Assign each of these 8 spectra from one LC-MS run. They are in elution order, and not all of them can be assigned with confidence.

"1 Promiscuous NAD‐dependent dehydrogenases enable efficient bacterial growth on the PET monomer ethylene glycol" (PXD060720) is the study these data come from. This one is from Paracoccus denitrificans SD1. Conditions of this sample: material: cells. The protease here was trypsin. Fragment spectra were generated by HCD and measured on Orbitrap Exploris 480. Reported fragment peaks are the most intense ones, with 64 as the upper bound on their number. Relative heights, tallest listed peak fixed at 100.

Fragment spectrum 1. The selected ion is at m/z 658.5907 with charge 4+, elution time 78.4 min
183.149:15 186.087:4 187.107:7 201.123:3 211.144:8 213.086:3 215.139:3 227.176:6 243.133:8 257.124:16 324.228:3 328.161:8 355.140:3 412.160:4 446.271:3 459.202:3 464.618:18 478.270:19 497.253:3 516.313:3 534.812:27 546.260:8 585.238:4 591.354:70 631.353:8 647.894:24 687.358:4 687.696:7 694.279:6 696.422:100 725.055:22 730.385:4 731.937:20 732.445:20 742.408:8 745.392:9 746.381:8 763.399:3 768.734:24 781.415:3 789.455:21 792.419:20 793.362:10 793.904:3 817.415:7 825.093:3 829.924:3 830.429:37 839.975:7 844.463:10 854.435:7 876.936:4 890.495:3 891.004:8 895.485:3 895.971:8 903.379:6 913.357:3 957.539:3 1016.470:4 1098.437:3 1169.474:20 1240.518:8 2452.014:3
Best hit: AANAMLEETTDAPILIGRPEVIER plus a sodium ion in place of a proton (+21.982 Da), site not determined (90%)
Fragment annotation:
183.149 15 int(PI-CO)
186.087 4 int(AN)
187.107 7 none
201.123 3 none
211.144 8 int(PI)
213.086 3 none
215.139 3 int(IE-CO)
227.176 6 int(IL)
243.133 8 int(IE)
257.124 16 b(3)+
324.228 3 int(PIL)
328.161 8 b(4)+
355.140 3 none
412.160 4 none
446.271 3 none
459.202 3 b(5)+
464.618 18 y(12)+++
478.270 19 y(8)++
497.253 3 none
516.313 3 y(4)+
534.812 27 y(9)++
546.260 8 none
585.238 4 none
591.354 70 y(10)++
631.353 8 none
647.894 24 y(11)++
687.358 4 y(18)+++
687.696 7 y(18)+++ isotope
694.279 6 none
696.422 100 y(12)++
725.055 22 y(19)+++
730.385 4 none
731.937 20 y(13)++
732.445 20 y(13)++ isotope
742.408 8 y(6)+
745.392 9 none
746.381 8 none
763.399 3 none
768.734 24 y(20)+++
781.415 3 none
789.455 21 y(14)++
792.419 20 y(21)+++
793.362 10 none
793.904 3 none
817.415 7 none
825.093 3 none
829.924 3 none
830.429 37 y(22)+++
839.975 7 y(15)++
844.463 10 none
854.435 7 none
876.936 4 none
890.495 3 y(16)++
891.004 8 none
895.485 3 none
895.971 8 none
903.379 6 none
913.357 3 none
957.539 3 none
1016.470 4 none
1098.437 3 none
1169.474 20 b(11)+
1240.518 8 b(12)+
2452.014 3 none

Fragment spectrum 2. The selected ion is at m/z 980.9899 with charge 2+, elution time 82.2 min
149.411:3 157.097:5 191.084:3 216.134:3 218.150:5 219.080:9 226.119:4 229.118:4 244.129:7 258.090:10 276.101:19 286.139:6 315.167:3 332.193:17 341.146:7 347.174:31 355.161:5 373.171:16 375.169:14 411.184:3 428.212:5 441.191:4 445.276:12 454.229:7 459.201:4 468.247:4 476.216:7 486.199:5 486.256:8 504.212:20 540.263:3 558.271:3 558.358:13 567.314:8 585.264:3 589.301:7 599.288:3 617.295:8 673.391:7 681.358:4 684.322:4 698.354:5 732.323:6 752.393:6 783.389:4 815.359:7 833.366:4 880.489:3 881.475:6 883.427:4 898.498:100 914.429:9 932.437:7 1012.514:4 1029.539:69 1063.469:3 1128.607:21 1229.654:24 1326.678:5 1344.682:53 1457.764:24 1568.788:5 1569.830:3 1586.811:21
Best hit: MSGVEIDTVMPQDLINAK (99%)
Fragment annotation:
149.411 3 none
157.097 5 int(GV)
191.084 3 a(2)+
216.134 3 none
218.150 5 y(2)+
219.080 9 b(2)+
226.119 4 int(PQ)
229.118 4 int(VE)
244.129 7 int(SGV)
258.090 10 b(3)-H2O+
276.101 19 b(3)+
286.139 6 int(GVE)
315.167 3 y(3)-NH3+
332.193 17 y(3)+
341.146 7 int(PQD)
347.174 31 a(4)+
355.161 5 none
373.171 16 int(SGVE)
375.169 14 b(4)+
411.184 3 none
428.212 5 none
441.191 4 none
445.276 12 y(4)+
454.229 7 int(PQDL)
459.201 4 none
468.247 4 none
476.216 7 a(5)+
486.199 5 b(5)-H2O+
486.256 8 none
504.212 20 b(5)+
540.263 3 none
558.271 3 none
558.358 13 y(5)+
567.314 8 int(PQDLI)
585.264 3 none
589.301 7 a(6)+
599.288 3 b(6)-H2O+
617.295 8 b(6)+
673.391 7 y(6)+
681.358 4 int(PQDLIN)
684.322 4 none
698.354 5 none
732.323 6 b(7)+
752.393 6 none
783.389 4 none
815.359 7 b(8)-H2O+
833.366 4 b(8)+
880.489 3 y(8)-H2O+
881.475 6 y(8)-NH3+
883.427 4 none
898.498 100 y(8)+
914.429 9 b(9)-H2O+
932.437 7 b(9)+
1012.514 4 y(9)-NH3+
1029.539 69 y(9)+
1063.469 3 b(10)+
1128.607 21 y(10)+
1229.654 24 y(11)+
1326.678 5 y(12)-H2O+
1344.682 53 y(12)+
1457.764 24 y(13)+
1568.788 5 y(14)-H2O+
1569.830 3 none
1586.811 21 y(14)+

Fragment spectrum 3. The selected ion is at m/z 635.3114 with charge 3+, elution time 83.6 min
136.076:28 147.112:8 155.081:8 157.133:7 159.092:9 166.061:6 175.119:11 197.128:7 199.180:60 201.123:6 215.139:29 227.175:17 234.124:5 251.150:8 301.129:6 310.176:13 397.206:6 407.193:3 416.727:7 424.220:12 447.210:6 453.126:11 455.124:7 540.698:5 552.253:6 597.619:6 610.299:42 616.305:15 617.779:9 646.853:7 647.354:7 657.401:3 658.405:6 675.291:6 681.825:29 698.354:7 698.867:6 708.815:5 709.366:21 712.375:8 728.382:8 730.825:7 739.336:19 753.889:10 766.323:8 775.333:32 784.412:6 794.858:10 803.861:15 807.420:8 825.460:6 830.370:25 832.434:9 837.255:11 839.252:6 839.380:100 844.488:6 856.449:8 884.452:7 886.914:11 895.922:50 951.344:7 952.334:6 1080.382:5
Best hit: unidentified

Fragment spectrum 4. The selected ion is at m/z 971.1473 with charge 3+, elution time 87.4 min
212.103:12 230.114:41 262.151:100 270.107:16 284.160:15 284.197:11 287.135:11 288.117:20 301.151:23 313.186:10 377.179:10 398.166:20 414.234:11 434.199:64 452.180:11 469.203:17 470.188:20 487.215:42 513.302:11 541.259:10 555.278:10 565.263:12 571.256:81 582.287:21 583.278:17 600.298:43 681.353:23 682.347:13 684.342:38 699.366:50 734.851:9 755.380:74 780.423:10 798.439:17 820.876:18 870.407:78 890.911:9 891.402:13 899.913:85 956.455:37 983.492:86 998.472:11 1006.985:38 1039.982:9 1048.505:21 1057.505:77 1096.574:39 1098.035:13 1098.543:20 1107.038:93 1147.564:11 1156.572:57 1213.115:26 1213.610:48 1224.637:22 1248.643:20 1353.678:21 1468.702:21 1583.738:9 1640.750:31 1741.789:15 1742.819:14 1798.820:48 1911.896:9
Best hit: GETQALVVTTLGTGDDEQIIDALHGN(deam)SR (99%)
Fragment annotation:
212.103 12 int(TQ-H2O)
230.114 41 int(TQ)
262.151 100 y(2)+
270.107 16 b(3)-H2O+
284.160 15 none
284.197 11 int(ALV)
287.135 11 none
288.117 20 b(3)+
301.151 23 int(TQA)
313.186 10 int(QAL)
377.179 10 y(3)+
398.166 20 b(4)-H2O+
414.234 11 int(TQAL)
434.199 64 y(4)+
452.180 11 none
469.203 17 b(5)-H2O+
470.188 20 b(5)-NH3+
487.215 42 b(5)+
513.302 11 none
541.259 10 none
555.278 10 none
565.263 12 none
571.256 81 y(5)+
582.287 21 b(6)-H2O+
583.278 17 b(6)-NH3+
600.298 43 b(6)+
681.353 23 b(7)-H2O+
682.347 13 b(7)-NH3+
684.342 38 y(6)+
699.366 50 b(7)+
734.851 9 y(13)++
755.380 74 y(7)+
780.423 10 b(8)-H2O+
798.439 17 b(8)+
820.876 18 y(15)++
870.407 78 y(8)+
890.911 9 y(17)-H2O++
891.402 13 y(17)-NH3++
899.913 85 y(17)++
956.455 37 y(18)++
983.492 86 y(9)+
998.472 11 y(19)-NH3++
1006.985 38 y(19)++
1039.982 9 none
1048.505 21 y(20)-H2O++
1057.505 77 y(20)++
1096.574 39 y(10)+
1098.035 13 y(21)-H2O++
1098.543 20 y(21)-H2O++ isotope
1107.038 93 y(21)++
1147.564 11 y(22)-H2O++
1156.572 57 y(22)++
1213.115 26 y(23)++
1213.610 48 y(23)++ isotope
1224.637 22 y(11)+
1248.643 20 y(24)++
1353.678 21 y(12)+
1468.702 21 y(13)+
1583.738 9 y(14)+
1640.750 31 y(15)+
1741.789 15 y(16)+
1742.819 14 none
1798.820 48 y(17)+
1911.896 9 y(18)+

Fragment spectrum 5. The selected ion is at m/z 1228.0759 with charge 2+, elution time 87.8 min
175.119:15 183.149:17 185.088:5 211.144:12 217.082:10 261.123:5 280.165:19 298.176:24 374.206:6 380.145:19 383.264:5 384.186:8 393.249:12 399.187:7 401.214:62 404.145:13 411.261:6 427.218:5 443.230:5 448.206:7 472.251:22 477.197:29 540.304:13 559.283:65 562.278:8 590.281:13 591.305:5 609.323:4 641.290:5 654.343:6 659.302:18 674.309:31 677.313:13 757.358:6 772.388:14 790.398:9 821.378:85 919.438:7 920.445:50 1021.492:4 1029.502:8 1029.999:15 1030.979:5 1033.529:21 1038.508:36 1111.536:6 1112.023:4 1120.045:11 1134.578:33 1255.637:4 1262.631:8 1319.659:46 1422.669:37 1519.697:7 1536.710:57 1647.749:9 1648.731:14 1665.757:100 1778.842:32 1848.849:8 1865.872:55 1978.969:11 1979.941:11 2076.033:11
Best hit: TDYPLSIENCGQTLVFDSAPER (90%)
Fragment annotation:
175.119 15 y(1)+
183.149 17 int(PL-CO)
185.088 5 none
211.144 12 int(PL)
217.082 10 b(2)+
261.123 5 int(YP)
280.165 19 int(PLS-H2O)
298.176 24 int(PLS)
374.206 6 int(YPL)
380.145 19 b(3)+
383.264 5 none
384.186 8 y(3)-NH3+
393.249 12 none
399.187 7 none
401.214 62 y(3)+
404.145 13 none
411.261 6 int(PLSI)
427.218 5 none
443.230 5 none
448.206 7 none
472.251 22 y(4)+
477.197 29 b(4)+
540.304 13 int(PLSIE)
559.283 65 y(5)+
562.278 8 none
590.281 13 b(5)+
591.305 5 none
609.323 4 none
641.290 5 none
654.343 6 int(PLSIEN)
659.302 18 b(6)-H2O+
674.309 31 y(6)+
677.313 13 b(6)+
757.358 6 none
772.388 14 b(7)-H2O+
790.398 9 b(7)+
821.378 85 y(7)+
919.438 7 b(8)+
920.445 50 y(8)+
1021.492 4 none
1029.502 8 y(19)-H2O++
1029.999 15 y(19)-NH3++
1030.979 5 none
1033.529 21 y(9)+
1038.508 36 y(19)++
1111.536 6 none
1112.023 4 none
1120.045 11 y(20)++
1134.578 33 y(10)+
1255.637 4 none
1262.631 8 y(11)+
1319.659 46 y(12)+
1422.669 37 y(13)+
1519.697 7 y(14)-NH3+
1536.710 57 y(14)+
1647.749 9 y(15)-H2O+
1648.731 14 y(15)-NH3+
1665.757 100 y(15)+
1778.842 32 y(16)+
1848.849 8 y(17)-NH3+
1865.872 55 y(17)+
1978.969 11 y(18)+
1979.941 11 none
2076.033 11 none

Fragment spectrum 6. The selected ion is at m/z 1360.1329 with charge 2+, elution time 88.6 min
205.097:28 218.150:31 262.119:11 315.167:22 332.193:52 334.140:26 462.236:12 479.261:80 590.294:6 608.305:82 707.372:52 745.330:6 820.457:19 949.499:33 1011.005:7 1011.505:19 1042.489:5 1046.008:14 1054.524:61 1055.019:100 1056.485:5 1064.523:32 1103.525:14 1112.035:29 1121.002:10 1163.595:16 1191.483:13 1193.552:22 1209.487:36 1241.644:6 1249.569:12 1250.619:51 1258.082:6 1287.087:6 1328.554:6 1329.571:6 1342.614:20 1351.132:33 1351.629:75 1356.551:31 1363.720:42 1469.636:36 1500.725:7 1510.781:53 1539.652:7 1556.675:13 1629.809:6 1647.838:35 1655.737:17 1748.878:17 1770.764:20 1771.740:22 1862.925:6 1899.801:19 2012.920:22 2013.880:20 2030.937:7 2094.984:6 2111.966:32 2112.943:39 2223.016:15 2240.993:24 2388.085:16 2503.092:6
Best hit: GFEYN(deam)SGTNTHFLSVDEIVEFNAK (95%)
Fragment annotation:
205.097 28 b(2)+
218.150 31 y(2)+
262.119 11 int(FN)
315.167 22 y(3)-NH3+
332.193 52 y(3)+
334.140 26 b(3)+
462.236 12 y(4)-NH3+
479.261 80 y(4)+
590.294 6 y(5)-H2O+
608.305 82 y(5)+
707.372 52 y(6)+
745.330 6 none
820.457 19 y(7)+
949.499 33 y(8)+
1011.005 7 y(18)++
1011.505 19 none
1042.489 5 none
1046.008 14 y(19)-NH3++
1054.524 61 y(19)++
1055.019 100 y(19)++ isotope
1056.485 5 b(19)++
1064.523 32 y(9)+
1103.525 14 y(20)-NH3++
1112.035 29 y(20)++
1121.002 10 b(20)++
1163.595 16 y(10)+
1191.483 13 b(11)-H2O+
1193.552 22 y(21)++
1209.487 36 b(11)+
1241.644 6 none
1249.569 12 y(22)-NH3++
1250.619 51 y(11)+
1258.082 6 y(22)++
1287.087 6 b(23)++
1328.554 6 a(12)+
1329.571 6 none
1342.614 20 none
1351.132 33 p-H2O++
1351.629 75 p-NH3++
1356.551 31 b(12)+
1363.720 42 y(12)+
1469.636 36 b(13)+
1500.725 7 none
1510.781 53 y(13)+
1539.652 7 b(14)-NH3+
1556.675 13 b(14)+
1629.809 6 y(14)-H2O+
1647.838 35 y(14)+
1655.737 17 b(15)+
1748.878 17 y(15)+
1770.764 20 b(16)+
1771.740 22 none
1862.925 6 y(16)+
1899.801 19 b(17)+
2012.920 22 none
2013.880 20 none
2030.937 7 none
2094.984 6 none
2111.966 32 b(19)+
2112.943 39 none
2223.016 15 none
2240.993 24 b(20)+
2388.085 16 b(21)+
2503.092 6 none

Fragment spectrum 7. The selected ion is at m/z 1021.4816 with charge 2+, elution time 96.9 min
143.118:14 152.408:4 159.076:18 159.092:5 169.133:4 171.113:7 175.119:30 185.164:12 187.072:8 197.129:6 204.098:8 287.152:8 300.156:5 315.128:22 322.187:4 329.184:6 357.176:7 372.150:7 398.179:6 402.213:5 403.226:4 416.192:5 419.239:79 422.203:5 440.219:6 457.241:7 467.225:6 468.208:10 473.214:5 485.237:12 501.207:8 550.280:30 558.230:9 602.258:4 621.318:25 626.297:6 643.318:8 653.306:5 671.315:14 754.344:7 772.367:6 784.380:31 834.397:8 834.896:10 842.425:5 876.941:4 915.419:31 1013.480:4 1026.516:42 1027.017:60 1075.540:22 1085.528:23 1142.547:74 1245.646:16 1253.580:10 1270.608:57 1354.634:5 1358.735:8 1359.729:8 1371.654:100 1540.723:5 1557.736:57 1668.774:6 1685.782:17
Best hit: GLN(deam)AQWTQGGLMYAMPFR (98%)
Fragment annotation:
143.118 14 a(2)+
152.408 4 none
159.076 18 int(N(deam)A-CO)
159.092 5 imm. W
169.133 4 none
171.113 7 b(2)+
175.119 30 y(1)+
185.164 12 none
187.072 8 int(N(deam)A)
197.129 6 none
204.098 8 none
287.152 8 none
300.156 5 int(LN(deam)A)
315.128 22 int(N(deam)AQ)
322.187 4 y(2)+
329.184 6 a(4)+
357.176 7 b(4)+
372.150 7 none
398.179 6 none
402.213 5 y(3)-NH3+
403.226 4 none
416.192 5 int(QWT)
419.239 79 y(3)+
422.203 5 none
440.219 6 none
457.241 7 a(5)+
467.225 6 b(5)-H2O+
468.208 10 b(5)-NH3+
473.214 5 int(WTQG)
485.237 12 b(5)+
501.207 8 int(N(deam)AQW)
550.280 30 y(4)+
558.230 9 none
602.258 4 none
621.318 25 y(5)+
626.297 6 none
643.318 8 a(6)+
653.306 5 b(6)-H2O+
671.315 14 b(6)+
754.344 7 b(7)-H2O+
772.367 6 b(7)+
784.380 31 y(6)+
834.397 8 y(14)-H2O++
834.896 10 y(14)-H2O++ isotope
842.425 5 none
876.941 4 none
915.419 31 y(7)+
1013.480 4 none
1026.516 42 none
1027.017 60 none
1075.540 22 none
1085.528 23 y(9)+
1142.547 74 y(10)+
1245.646 16 none
1253.580 10 y(11)-NH3+
1270.608 57 y(11)+
1354.634 5 y(12)-NH3+
1358.735 8 none
1359.729 8 none
1371.654 100 y(12)+
1540.723 5 none
1557.736 57 y(13)+
1668.774 6 y(14)-NH3+
1685.782 17 y(14)+

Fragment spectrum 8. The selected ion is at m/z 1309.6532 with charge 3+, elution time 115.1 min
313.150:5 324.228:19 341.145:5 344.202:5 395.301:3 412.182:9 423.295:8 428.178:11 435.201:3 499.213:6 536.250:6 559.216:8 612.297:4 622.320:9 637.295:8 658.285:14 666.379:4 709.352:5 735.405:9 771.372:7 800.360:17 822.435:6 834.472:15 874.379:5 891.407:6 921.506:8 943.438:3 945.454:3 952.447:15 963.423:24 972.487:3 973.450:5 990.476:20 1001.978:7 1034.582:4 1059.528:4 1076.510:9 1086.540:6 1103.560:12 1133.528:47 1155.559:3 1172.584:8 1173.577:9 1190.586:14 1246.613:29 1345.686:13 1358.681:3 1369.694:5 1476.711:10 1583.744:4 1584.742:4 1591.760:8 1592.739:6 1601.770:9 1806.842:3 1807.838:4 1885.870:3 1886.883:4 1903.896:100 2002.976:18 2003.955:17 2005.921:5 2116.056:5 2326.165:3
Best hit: VLMMSTNNVLSPAN(deam)GAPIIVPSQDMVLGLYYTTMER (90%)
Fragment annotation:
313.150 5 int(PSQ)
324.228 19 int(PII)
341.145 5 int(PAN(deam)G)
344.202 5 b(3)+
395.301 3 none
412.182 9 int(PAN(deam)GA)
423.295 8 int(PIIV)
428.178 11 int(PSQD)
435.201 3 y(3)+
499.213 6 none
536.250 6 y(4)+
559.216 8 int(PSQDM)
612.297 4 none
622.320 9 none
637.295 8 y(5)+
658.285 14 int(PSQDMV)
666.379 4 none
709.352 5 none
735.405 9 none
771.372 7 none
800.360 17 y(6)+
822.435 6 none
834.472 15 none
874.379 5 b(8)-NH3+
891.407 6 b(8)+
921.506 8 none
943.438 3 y(16)-H2O++
945.454 3 none
952.447 15 y(16)++
963.423 24 y(7)+
972.487 3 none
973.450 5 b(9)-NH3+
990.476 20 b(9)+
1001.978 7 y(17)++
1034.582 4 none
1059.528 4 none
1076.510 9 y(8)+
1086.540 6 b(10)-NH3+
1103.560 12 b(10)+
1133.528 47 y(9)+
1155.559 3 none
1172.584 8 b(11)-H2O+
1173.577 9 b(11)-NH3+
1190.586 14 b(11)+
1246.613 29 y(10)+
1345.686 13 y(11)+
1358.681 3 b(13)+
1369.694 5 none
1476.711 10 y(12)+
1583.744 4 b(16)-H2O+
1584.742 4 b(16)-NH3+
1591.760 8 y(13)+
1592.739 6 none
1601.770 9 b(16)+
1806.842 3 y(15)+
1807.838 4 y(15)+ isotope
1885.870 3 y(16)-H2O+
1886.883 4 y(16)-NH3+
1903.896 100 y(16)+
2002.976 18 y(17)+
2003.955 17 none
2005.921 5 none
2116.056 5 y(18)+
2326.165 3 y(20)+